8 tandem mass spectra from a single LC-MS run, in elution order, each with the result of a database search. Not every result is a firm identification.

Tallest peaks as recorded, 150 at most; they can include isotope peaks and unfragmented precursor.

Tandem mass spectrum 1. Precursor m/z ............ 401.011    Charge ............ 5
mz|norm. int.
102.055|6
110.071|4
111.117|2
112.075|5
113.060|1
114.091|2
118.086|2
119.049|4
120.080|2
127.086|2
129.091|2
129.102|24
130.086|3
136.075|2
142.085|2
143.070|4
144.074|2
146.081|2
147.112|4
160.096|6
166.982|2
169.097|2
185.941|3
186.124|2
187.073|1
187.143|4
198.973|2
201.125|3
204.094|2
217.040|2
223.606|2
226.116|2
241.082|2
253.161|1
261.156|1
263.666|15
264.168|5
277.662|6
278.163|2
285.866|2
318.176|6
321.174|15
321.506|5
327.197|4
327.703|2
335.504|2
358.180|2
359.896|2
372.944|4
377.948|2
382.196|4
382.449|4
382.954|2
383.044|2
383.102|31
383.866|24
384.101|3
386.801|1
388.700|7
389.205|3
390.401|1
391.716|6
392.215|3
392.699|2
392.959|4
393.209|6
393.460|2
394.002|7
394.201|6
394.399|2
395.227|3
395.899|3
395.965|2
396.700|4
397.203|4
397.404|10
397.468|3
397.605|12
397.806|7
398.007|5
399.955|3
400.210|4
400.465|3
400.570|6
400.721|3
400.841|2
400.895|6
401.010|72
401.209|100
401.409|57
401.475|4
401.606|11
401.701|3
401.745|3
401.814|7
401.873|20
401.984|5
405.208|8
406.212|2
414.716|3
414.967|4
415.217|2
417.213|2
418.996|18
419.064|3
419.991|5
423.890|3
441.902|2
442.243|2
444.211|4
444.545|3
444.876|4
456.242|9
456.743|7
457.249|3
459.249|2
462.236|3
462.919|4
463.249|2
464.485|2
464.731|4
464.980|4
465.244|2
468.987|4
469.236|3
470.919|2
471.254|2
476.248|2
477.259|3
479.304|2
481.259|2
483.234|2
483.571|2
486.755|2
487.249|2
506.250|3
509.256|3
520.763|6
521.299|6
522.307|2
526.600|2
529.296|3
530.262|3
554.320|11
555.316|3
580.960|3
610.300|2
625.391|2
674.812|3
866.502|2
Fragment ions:
* 147.11 = y1
* 261.16 = y2
* 318.18 = y3
* 405.21 = y4
* 476.25 = y5
* 388.70 = y8 2+
* 481.26 = y10 2+
* 321.17 = y10 3+
* 610.30 = y12 2+
* 674.81 = y13 2+
* 483.23 = y14 3+
* 554.32 = b4
* 277.66 = b4 2+
* 327.20 = b5 2+
* 391.72 = b6 2+
* 456.24 = b7 2+
* 520.76 = b8 2+
* 470.92 = b12 3+
* 509.26 = b13 3+
* 580.96 = b16 3+
* 129.10 = y1-H2O
* 130.09 = y1-NH3
* 253.16 = b2-NH3
* 127.09 = b2-NH3 2+
* 397.40 = parent-H2O 5+
* 397.61 = parent-NH3 5+
* 401.01 = parent 5+
* 444.21 = int EEGK
* 102.06 = immonium E
* 110.07 = immonium H
* 120.08 = immonium F
* 278.16 = b4 2+ 13C
* 321.51 = y10 3+ 13C
* 389.21 = y8 2+ 13C
* 392.22 = b6 2+ 13C
* 397.81 = parent-NH3 5+ 13C
* 398.01 = parent-NH3 5+ 13C2
* 401.21 = parent 5+ 13C
* 401.41 = parent 5+ 13C2
* 401.61 = parent 5+ 13C3
* 406.21 = y4 13C
* 456.74 = b7 2+ 13C
* 457.25 = b7 2+ 13C2
* 471.25 = b12 3+ 13C
* 483.57 = y14 3+ 13C
Assignment: LRFHVEEEGKGKDASGNK (prob. 99%)

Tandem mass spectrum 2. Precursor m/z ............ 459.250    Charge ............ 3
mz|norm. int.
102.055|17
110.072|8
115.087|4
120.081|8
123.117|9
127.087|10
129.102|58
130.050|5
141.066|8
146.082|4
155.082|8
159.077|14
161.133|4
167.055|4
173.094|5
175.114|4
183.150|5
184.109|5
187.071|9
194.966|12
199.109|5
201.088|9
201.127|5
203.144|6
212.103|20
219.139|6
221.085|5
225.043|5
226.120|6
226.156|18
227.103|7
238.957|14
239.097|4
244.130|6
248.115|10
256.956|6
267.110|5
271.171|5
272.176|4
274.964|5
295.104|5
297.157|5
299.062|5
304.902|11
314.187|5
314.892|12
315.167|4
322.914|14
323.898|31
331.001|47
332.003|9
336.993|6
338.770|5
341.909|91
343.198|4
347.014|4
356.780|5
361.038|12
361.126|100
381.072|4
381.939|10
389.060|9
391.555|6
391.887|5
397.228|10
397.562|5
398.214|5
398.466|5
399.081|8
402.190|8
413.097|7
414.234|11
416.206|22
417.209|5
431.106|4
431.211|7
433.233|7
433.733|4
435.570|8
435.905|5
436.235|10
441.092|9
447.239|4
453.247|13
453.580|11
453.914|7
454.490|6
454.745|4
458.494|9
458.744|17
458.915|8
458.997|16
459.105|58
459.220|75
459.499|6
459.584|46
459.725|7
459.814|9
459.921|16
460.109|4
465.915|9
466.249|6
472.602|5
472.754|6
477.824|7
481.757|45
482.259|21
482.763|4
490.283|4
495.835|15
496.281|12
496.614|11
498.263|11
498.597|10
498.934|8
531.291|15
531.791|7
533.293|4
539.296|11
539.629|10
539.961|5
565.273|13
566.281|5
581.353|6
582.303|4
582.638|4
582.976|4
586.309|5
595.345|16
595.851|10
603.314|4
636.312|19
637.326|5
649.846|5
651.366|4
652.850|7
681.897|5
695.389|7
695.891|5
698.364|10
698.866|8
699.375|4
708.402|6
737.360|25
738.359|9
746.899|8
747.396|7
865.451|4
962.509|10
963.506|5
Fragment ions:
* 436.24 = y3
* 565.27 = y4
* 636.31 = y5
* 737.36 = y6
* 865.45 = y7
* 433.23 = y7 2+
* 962.51 = y8
* 481.76 = y8 2+
* 531.29 = y9 2+
* 595.35 = y10 2+
* 652.85 = y11 2+
* 435.57 = y11 3+
* 187.07 = b2
* 315.17 = b3
* 414.23 = b4
* 472.75 = y8-H2O 2+
* 297.16 = b3-H2O
* 199.11 = b4-NH3 2+
* 397.23 = b8-H2O 2+
* 159.08 = a2
* 453.25 = parent-H2O 3+
* 343.20 = int DKV
* 102.06 = immonium E
* 120.08 = immonium F
* 433.73 = y7 2+ 13C
* 435.91 = y11 3+ 13C
* 453.58 = parent-H2O 3+ 13C
* 453.91 = parent-H2O 3+ 13C2
* 482.26 = y8 2+ 13C
* 482.76 = y8 2+ 13C2
* 531.79 = y9 2+ 13C
* 566.28 = y4 13C
* 595.85 = y10 2+ 13C
* 738.36 = y6 13C
* 963.51 = y8 13C
Assignment: ADKVPKTAENFR (prob. 99%)

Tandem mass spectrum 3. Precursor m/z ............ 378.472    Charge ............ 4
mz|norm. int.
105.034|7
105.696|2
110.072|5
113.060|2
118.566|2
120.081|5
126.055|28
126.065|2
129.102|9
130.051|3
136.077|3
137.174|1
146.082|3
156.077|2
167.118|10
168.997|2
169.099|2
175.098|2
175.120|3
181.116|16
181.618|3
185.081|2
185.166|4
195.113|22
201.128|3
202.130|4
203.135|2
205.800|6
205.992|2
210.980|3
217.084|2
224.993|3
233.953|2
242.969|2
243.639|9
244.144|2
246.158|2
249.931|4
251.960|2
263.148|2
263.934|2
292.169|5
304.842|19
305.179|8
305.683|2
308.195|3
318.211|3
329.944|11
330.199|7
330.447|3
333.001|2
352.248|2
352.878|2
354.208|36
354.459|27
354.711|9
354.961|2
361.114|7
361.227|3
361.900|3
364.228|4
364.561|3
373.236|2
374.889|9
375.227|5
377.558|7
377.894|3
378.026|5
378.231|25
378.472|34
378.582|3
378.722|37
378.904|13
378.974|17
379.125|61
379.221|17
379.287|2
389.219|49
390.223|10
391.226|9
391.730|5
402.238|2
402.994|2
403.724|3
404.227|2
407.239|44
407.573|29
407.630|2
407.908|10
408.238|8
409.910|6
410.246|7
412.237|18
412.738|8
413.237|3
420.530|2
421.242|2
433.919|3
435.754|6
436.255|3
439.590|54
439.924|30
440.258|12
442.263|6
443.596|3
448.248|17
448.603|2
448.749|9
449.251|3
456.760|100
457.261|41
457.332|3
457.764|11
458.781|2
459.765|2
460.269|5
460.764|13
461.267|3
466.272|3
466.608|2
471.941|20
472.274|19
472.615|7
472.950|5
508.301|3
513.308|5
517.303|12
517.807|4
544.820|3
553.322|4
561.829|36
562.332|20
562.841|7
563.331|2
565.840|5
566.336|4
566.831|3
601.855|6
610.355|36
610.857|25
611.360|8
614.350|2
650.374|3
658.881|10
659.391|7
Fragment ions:
* 246.16 = y2
* 308.20 = y5 2+
* 205.80 = y5 3+
* 456.76 = y8 2+
* 304.84 = y8 3+
* 561.83 = y10 2+
* 374.89 = y10 3+
* 610.36 = y11 2+
* 407.24 = y11 3+
* 305.68 = y11 4+
* 658.88 = y12 2+
* 439.59 = y12 3+
* 329.94 = y12 4+
* 471.94 = y13 3+
* 354.21 = y13 4+
* 195.11 = b2
* 292.17 = b3
* 389.22 = b4
* 448.25 = y8-NH3 2+
* 650.37 = y12-NH3 2+
* 167.12 = a2
* 361.23 = a4
* 378.47 = parent 4+
* 169.10 = int PA
* 305.18 = y8 3+ 13C
* 354.46 = y13 4+ 13C
* 354.71 = y13 4+ 13C2
* 354.96 = y13 4+ 13C3
* 375.23 = y10 3+ 13C
* 378.72 = parent 4+ 13C
* 378.97 = parent 4+ 13C2
* 390.22 = b4 13C
* 407.57 = y11 3+ 13C
* 407.91 = y11 3+ 13C2
* 439.92 = y12 3+ 13C
* 440.26 = y12 3+ 13C2
* 448.75 = y8-NH3 2+ 13C
* 449.25 = y8-NH3 2+ 13C2
* 457.26 = y8 2+ 13C
* 457.76 = y8 2+ 13C2
* 472.27 = y13 3+ 13C
* 562.33 = y10 2+ 13C
* 610.86 = y11 2+ 13C
* 611.36 = y11 2+ 13C2
Assignment: PPPPPLPAERGRRA (prob. 95%)

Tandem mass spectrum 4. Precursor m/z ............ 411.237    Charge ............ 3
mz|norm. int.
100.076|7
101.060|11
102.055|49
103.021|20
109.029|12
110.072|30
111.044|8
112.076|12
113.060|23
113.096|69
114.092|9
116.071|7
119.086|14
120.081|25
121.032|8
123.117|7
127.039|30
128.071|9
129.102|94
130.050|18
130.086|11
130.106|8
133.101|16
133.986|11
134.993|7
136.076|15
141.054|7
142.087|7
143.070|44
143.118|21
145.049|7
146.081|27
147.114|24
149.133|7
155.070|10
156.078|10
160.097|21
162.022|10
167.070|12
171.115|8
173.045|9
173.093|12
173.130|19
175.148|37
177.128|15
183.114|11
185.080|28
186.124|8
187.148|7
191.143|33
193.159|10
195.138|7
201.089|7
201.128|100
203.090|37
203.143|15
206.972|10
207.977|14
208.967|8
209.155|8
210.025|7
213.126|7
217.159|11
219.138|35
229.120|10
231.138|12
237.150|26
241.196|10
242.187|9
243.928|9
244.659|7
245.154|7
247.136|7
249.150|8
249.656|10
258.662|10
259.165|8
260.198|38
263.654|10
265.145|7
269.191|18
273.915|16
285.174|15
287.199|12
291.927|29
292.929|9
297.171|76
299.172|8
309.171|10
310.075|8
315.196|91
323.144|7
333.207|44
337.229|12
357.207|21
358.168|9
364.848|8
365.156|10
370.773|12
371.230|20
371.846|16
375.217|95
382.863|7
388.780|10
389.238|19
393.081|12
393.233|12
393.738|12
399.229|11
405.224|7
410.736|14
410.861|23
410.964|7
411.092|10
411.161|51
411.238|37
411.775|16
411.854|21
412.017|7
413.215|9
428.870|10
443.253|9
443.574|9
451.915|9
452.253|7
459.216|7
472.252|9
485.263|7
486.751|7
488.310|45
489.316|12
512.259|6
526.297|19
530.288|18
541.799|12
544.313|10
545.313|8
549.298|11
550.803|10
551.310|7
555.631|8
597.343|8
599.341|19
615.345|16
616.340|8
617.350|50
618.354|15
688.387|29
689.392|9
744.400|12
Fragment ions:
* 147.11 = y1
* 260.20 = y2
* 389.24 = y3
* 488.31 = y4
* 244.66 = y4 2+
* 617.35 = y5
* 688.39 = y6
* 242.19 = b2
* 443.25 = b5
* 544.31 = b6
* 615.35 = b7
* 744.40 = b8
* 486.75 = b10 2+
* 129.10 = y1-H2O
* 130.09 = y1-NH3
* 371.23 = y3-H2O
* 599.34 = y5-H2O
* 550.80 = y11-H2O 2+
* 213.13 = b5-H2O 2+
* 526.30 = b6-H2O
* 263.65 = b6-H2O 2+
* 597.34 = b7-H2O
* 299.17 = b7-H2O 2+
* 405.22 = parent-H2O 3+
* 411.24 = parent 3+
* 102.06 = immonium E
* 130.11 = y1-H2O 13C
* 489.32 = y4 13C
* 551.31 = y11-H2O 2+ 13C
* 618.35 = y5 13C
* 689.39 = y6 13C
Assignment: IKGSGTAEVELK (prob. 99%)

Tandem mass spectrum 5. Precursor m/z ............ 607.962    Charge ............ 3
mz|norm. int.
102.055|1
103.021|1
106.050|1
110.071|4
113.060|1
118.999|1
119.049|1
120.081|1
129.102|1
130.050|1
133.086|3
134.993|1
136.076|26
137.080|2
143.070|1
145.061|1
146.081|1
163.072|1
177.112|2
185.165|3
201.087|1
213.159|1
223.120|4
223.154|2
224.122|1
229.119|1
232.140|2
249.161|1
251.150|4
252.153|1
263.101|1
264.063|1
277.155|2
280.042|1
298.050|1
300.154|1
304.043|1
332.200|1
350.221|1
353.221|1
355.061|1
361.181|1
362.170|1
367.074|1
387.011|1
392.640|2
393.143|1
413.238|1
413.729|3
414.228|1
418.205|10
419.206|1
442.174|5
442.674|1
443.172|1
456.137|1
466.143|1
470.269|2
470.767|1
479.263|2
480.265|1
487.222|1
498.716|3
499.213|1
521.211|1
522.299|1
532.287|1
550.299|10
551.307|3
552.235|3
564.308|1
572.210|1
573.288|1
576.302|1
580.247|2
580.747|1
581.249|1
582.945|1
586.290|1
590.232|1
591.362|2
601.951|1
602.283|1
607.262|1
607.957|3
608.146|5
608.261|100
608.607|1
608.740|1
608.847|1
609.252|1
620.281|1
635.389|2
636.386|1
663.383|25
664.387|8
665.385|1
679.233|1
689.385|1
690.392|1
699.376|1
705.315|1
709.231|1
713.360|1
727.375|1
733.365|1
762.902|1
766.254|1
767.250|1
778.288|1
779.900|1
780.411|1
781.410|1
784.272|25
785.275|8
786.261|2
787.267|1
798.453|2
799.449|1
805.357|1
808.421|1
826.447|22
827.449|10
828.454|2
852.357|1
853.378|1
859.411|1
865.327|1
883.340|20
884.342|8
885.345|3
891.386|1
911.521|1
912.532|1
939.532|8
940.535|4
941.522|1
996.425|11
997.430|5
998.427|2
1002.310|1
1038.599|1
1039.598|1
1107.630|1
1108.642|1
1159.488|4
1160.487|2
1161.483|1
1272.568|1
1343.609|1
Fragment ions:
* 883.34 = y8
* 996.43 = y9
* 1159.49 = y10
* 213.16 = b2
* 663.38 = b6
* 826.45 = b7
* 939.53 = b8
* 865.33 = y8-H2O
* 808.42 = b7-H2O
* 185.17 = a2
* 911.52 = a8
* 601.95 = parent-H2O 3+
* 607.96 = parent 3+
* 249.16 = int YI-CO
* 277.16 = int YI
* 102.06 = immonium E
* 120.08 = immonium F
* 136.08 = immonium Y
* 137.08 = immonium Y 13C
* 602.28 = parent-H2O 3+ 13C
* 664.39 = b6 13C
* 665.39 = b6 13C2
* 827.45 = b7 13C
* 828.45 = b7 13C2
* 884.34 = y8 13C
* 885.35 = y8 13C2
* 912.53 = a8 13C
* 940.54 = b8 13C
* 997.43 = y9 13C
* 998.43 = y9 13C2
* 1160.49 = y10 13C
* 1161.48 = y10 13C2
Assignment: IVLSYSYIAM(ox)DTEFPG (prob. 30%)

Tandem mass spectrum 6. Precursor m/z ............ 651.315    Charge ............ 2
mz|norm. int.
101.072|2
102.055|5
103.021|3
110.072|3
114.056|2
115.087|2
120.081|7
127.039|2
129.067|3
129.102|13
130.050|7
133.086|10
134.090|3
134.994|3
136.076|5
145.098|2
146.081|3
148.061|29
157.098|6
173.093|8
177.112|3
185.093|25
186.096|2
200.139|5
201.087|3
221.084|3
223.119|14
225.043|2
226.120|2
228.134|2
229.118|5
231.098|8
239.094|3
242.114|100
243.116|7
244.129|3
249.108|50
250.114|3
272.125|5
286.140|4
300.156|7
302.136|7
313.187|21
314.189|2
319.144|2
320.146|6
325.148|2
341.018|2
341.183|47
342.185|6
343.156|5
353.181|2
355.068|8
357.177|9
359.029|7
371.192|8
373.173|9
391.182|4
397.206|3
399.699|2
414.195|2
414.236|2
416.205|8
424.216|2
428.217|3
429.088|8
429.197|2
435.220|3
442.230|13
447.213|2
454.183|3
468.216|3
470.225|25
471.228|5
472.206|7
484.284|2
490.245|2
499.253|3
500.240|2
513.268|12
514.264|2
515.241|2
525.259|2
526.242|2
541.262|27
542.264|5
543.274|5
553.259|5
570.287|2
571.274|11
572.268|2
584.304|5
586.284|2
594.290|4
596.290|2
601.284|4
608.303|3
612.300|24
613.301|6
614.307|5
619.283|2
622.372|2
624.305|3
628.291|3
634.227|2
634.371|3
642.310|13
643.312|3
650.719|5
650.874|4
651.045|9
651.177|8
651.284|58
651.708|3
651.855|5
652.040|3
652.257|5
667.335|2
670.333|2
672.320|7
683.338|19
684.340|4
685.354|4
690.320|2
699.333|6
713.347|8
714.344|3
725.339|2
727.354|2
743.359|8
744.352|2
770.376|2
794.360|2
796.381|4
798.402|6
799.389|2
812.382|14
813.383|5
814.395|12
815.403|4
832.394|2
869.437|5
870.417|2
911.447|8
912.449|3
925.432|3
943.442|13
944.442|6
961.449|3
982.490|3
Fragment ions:
* 148.06 = y1
* 249.11 = y2
* 320.15 = y3
* 391.18 = y4
* 961.45 = y10
* 114.06 = b1
* 185.09 = b2
* 242.11 = b3
* 341.18 = b4
* 470.23 = b5
* 541.26 = b6
* 612.30 = b7
* 683.34 = b8
* 812.38 = b9
* 911.45 = b10
* 982.49 = b11
* 130.05 = y1-H2O
* 231.10 = y2-H2O
* 302.14 = y3-H2O
* 373.17 = y4-H2O
* 601.28 = y6-H2O
* 672.32 = y7-H2O
* 743.36 = y8-H2O
* 814.40 = y9-H2O
* 943.44 = y10-H2O
* 594.29 = b7-H2O
* 157.10 = a2
* 313.19 = a4
* 442.23 = a5
* 513.27 = a6
* 584.30 = a7
* 642.31 = parent-H2O 2+
* 101.07 = int AG-CO
* 129.07 = int AG
* 145.10 = int AT-CO
* 173.09 = int AT
* 201.09 = int EA
* 226.12 = int AAT-H2O
* 228.13 = int AGV
* 229.12 = int VE
* 244.13 = int AAT
* 272.13 = int EAA
* 286.14 = int GVE
* 300.16 = int VEA
* 357.18 = int AGVE
* 371.19 = int VEAA
* 102.06 = immonium E
* 186.10 = b2 13C
* 243.12 = b3 13C
* 250.11 = y2 13C
* 314.19 = a4 13C
* 342.19 = b4 13C
* 471.23 = b5 13C
* 542.26 = b6 13C
* 613.30 = b7 13C
* 684.34 = b8 13C
* 813.38 = b9 13C
* 815.40 = y9-H2O 13C
* 912.45 = b10 13C
* 944.44 = y10-H2O 13C
Assignment: (ac)-AAGVEAAAEVAATE (prob. 99%)

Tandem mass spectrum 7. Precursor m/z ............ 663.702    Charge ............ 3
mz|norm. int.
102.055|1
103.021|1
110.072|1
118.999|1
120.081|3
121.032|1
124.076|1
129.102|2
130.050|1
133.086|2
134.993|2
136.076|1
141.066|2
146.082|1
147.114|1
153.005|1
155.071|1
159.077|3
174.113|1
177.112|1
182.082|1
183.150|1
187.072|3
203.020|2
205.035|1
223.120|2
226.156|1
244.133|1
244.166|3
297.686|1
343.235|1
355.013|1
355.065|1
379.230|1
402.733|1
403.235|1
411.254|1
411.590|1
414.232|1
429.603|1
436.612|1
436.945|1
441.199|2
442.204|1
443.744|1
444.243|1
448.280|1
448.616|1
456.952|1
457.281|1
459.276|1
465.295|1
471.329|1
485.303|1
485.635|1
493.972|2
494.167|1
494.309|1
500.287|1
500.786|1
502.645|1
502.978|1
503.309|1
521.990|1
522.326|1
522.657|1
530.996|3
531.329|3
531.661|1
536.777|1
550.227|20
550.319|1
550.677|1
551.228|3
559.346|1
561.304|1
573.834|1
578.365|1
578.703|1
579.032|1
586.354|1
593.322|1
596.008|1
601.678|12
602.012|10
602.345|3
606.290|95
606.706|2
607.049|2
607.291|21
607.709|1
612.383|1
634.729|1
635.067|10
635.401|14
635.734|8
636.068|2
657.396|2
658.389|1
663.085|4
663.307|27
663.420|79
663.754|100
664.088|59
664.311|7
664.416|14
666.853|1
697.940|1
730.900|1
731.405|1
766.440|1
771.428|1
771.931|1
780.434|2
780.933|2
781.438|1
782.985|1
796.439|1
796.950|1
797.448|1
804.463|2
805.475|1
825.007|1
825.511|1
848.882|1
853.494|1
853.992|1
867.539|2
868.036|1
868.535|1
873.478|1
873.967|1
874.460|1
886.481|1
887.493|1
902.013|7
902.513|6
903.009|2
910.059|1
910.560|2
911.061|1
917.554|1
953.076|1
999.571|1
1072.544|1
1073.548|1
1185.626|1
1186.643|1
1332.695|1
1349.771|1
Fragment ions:
* 147.11 = y1
* 244.17 = y2
* 343.24 = y3
* 471.33 = y4
* 586.35 = y5
* 657.40 = y6
* 804.46 = y7
* 402.73 = y7 2+
* 917.55 = y8
* 459.28 = y8 2+
* 796.95 = y14 2+
* 853.49 = y15 2+
* 902.01 = y16 2+
* 601.68 = y16 3+
* 187.07 = b2
* 796.44 = b8
* 1072.54 = b10
* 536.78 = b10 2+
* 1185.63 = b11
* 593.32 = b11 2+
* 1332.70 = b12
* 666.85 = b12 2+
* 129.10 = y1-H2O
* 226.16 = y2-H2O
* 159.08 = a2
* 102.06 = immonium E
* 120.08 = immonium F
* 403.24 = y7 2+ 13C
* 602.01 = y16 3+ 13C
* 602.35 = y16 3+ 13C2
* 797.45 = y14 2+ 13C
* 853.99 = y15 2+ 13C
* 902.51 = y16 2+ 13C
* 903.01 = y16 2+ 13C2
* 1073.55 = b10 13C
Assignment: GEPLGRVSFELFADKVPK (prob. 90%)

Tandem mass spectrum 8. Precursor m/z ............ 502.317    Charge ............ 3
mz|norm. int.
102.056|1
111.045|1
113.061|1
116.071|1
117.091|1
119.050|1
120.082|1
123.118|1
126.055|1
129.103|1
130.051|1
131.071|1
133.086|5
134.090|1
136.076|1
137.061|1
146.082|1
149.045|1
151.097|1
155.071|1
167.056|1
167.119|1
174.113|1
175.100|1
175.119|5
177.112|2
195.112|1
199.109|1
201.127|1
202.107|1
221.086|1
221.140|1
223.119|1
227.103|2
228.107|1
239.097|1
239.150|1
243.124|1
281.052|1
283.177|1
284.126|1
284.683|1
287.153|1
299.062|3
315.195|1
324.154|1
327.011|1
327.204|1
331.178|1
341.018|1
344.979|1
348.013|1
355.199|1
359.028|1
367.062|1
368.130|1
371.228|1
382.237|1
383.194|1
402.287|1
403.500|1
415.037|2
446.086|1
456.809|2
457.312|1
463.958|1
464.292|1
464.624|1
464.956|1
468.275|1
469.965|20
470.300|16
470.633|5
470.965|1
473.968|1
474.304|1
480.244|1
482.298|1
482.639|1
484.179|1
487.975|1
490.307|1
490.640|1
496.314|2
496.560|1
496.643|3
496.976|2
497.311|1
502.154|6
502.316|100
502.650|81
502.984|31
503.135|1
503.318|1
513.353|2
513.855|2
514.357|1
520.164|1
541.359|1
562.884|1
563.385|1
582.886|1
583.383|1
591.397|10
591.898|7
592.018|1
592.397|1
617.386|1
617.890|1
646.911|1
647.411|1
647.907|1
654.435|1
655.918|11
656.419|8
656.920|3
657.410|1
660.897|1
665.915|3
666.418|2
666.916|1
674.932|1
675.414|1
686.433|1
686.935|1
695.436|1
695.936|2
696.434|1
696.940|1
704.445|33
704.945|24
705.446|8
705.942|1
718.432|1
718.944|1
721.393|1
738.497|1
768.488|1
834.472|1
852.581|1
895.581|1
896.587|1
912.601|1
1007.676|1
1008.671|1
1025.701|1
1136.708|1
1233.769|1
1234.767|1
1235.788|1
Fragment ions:
* 175.12 = y1
* 402.29 = y3
* 912.60 = y8
* 456.81 = y8 2+
* 1025.70 = y9
* 513.35 = y9 2+
* 562.88 = y10 2+
* 591.40 = y11 2+
* 655.92 = y12 2+
* 704.45 = y13 2+
* 469.97 = y13 3+
* 195.11 = b2
* 324.15 = b3
* 480.24 = b5
* 721.39 = b8
* 834.47 = b9
* 665.92 = b13 2+
* 541.36 = y4-NH3
* 654.44 = y5-NH3
* 895.58 = y8-NH3
* 1008.67 = y9-NH3
* 582.89 = y11-NH3 2+
* 646.91 = y12-H2O 2+
* 647.41 = y12-NH3 2+
* 695.44 = y13-H2O 2+
* 695.94 = y13-NH3 2+
* 167.12 = a2
* 496.31 = parent-H2O 3+
* 496.64 = parent-NH3 3+
* 502.32 = parent 3+
* 199.11 = int PE-CO
* 227.10 = int PE
* 284.13 = int PEG
* 327.20 = int GVLG
* 383.19 = int PEGV
* 102.06 = immonium E
* 228.11 = int PE 13C
* 457.31 = y8 2+ 13C
* 470.30 = y13 3+ 13C
* 470.63 = y13 3+ 13C2
* 470.97 = y13 3+ 13C3
* 496.98 = parent-NH3 3+ 13C
* 497.31 = parent-NH3 3+ 13C2
* 502.65 = parent 3+ 13C
* 502.98 = parent 3+ 13C2
* 503.32 = parent 3+ 13C3
* 513.86 = y9 2+ 13C
* 514.36 = y9 2+ 13C2
* 563.39 = y10 2+ 13C
* 583.38 = y11-NH3 2+ 13C
* 591.90 = y11 2+ 13C
* 592.40 = y11 2+ 13C2
* 647.91 = y12-NH3 2+ 13C
* 656.42 = y12 2+ 13C
* 656.92 = y12 2+ 13C2
* 666.42 = b13 2+ 13C
* 666.92 = b13 2+ 13C2
* 696.43 = y13-NH3 2+ 13C
* 696.94 = y13-NH3 2+ 13C2
* 704.95 = y13 2+ 13C
* 705.45 = y13 2+ 13C2
* 705.94 = y13 2+ 13C3
* 896.59 = y8-NH3 13C
Assignment: PPEGVLGALLRVKR (prob. 99%)

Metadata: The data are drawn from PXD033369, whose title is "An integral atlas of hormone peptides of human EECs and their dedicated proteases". Source organism: Homo sapiens. Experimental condition: genotype: CPE knockout. Which protease was used? None; the peptides were measured undigested. Measurements were performed with Orbitrap Exploris 480 as the instrument.